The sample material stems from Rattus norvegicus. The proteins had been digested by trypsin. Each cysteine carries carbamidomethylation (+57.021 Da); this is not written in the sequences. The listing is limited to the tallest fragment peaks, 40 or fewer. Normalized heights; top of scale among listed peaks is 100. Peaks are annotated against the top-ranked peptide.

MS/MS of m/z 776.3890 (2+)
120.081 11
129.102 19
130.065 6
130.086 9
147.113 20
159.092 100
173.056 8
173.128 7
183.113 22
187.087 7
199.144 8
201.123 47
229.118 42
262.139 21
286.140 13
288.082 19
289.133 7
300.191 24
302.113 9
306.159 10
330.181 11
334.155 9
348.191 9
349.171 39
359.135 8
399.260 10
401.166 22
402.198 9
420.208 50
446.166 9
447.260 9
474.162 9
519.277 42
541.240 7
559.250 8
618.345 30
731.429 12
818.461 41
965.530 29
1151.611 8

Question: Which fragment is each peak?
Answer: 147.113 (y1); 262.139 (y2); 349.171 (y3); 420.208 (y4); 519.277 (y5); 618.345 (y6); 731.429 (y7); 818.461 (y8); 965.530 (y9); 1151.611 (y10); 229.118 (b2); 286.140 (b3); 401.166 (b4); 129.102 (y1-H2O); 130.086 (y1-NH3); 402.198 (y4-H2O); 201.123 (a2); 173.056 (internal-N(+0.98)G); 199.144 (internal-VV); 288.082 (internal-N(+0.98)GD); 300.191 (internal-SIV); 302.113 (internal-DW); 306.159 (internal-WF-CO); 330.181 (internal-FSI-H2O); 334.155 (internal-WF); 348.191 (internal-FSI); 359.135 (internal-GDW); 399.260 (internal-SIVV); 447.260 (internal-FSIV); 474.162 (internal-N(+0.98)GDW); 120.081 (imm(F)); 159.092 (imm(W))

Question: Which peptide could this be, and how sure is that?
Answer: LN(+0.98)GDWFSIVVASDK - 0.98

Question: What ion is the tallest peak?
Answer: The identity of the m/z 159.092 peak is imm(W): the immonium ion of tryptophan.